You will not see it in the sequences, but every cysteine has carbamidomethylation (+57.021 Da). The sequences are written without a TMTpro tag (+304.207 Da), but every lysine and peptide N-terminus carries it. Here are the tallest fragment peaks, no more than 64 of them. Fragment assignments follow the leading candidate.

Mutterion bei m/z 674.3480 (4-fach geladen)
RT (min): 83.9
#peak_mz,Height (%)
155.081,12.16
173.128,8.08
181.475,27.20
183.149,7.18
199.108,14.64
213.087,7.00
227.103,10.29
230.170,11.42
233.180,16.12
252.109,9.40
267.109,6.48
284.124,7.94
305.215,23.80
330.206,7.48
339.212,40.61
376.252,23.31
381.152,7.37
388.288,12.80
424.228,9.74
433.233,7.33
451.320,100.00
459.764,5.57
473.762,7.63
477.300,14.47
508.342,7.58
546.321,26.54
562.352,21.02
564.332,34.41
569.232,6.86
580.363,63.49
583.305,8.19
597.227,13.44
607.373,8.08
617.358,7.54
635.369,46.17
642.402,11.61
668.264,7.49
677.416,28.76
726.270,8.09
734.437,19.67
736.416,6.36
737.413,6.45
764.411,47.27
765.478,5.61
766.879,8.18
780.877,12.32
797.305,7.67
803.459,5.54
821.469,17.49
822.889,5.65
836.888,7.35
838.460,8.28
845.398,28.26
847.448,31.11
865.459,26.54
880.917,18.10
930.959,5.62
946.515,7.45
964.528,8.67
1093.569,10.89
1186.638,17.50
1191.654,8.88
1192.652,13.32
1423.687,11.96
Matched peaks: 451.320 = y1 | 580.363 = y2 | 677.416 = y3 | 339.212 = y3 2+ | 734.437 = y4 | 821.469 = y5 | 376.252 = b1 | 477.300 = b2 | 564.332 = b3 | 635.369 = b4 | 764.411 = b5 | 865.459 = b6 | 964.528 = b7 | 1093.569 = b8 | 1423.687 = b11 | 780.877 = b12 2+ | 845.398 = b13 2+ | 880.917 = b14 2+ | 562.352 = y2-H2O | 330.206 = y3-H2O 2+ | 803.459 = y5-H2O | 546.321 = b3-H2O | 617.358 = b4-H2O | 847.448 = b6-H2O | 946.515 = b7-H2O | 836.888 = b13-NH3 2+ | 607.373 = a4 | 736.416 = a5 | 155.081 = internal GP | 199.108 = internal PE-CO | 227.103 = internal PE | 252.109 = internal NH | 267.109 = internal HE | 284.124 = internal GPE | 381.152 = internal ENH | 305.215 = whole tag
Proposed sequence: ATSAETVESENHEALSGPEK (0.99)
Error: -0.5 ppm; Explained intensity: 74%; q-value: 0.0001; From protein: Ubiquitin carboxyl-terminal hydrolase MINDY-1 (Mindy1, Q76LS9); Stretches of unproven order: S9-N11

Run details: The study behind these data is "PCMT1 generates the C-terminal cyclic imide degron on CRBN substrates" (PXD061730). Species in the dataset: Homo sapiens and Mus musculus. Sample conditions: run type: fraction series; material: hippocampus; tmt channels: wild type and Crbn knockout mice (4 each); fraction: 7. Proteins were digested with trypsin. These are HCD spectra acquired on Orbitrap Eclipse.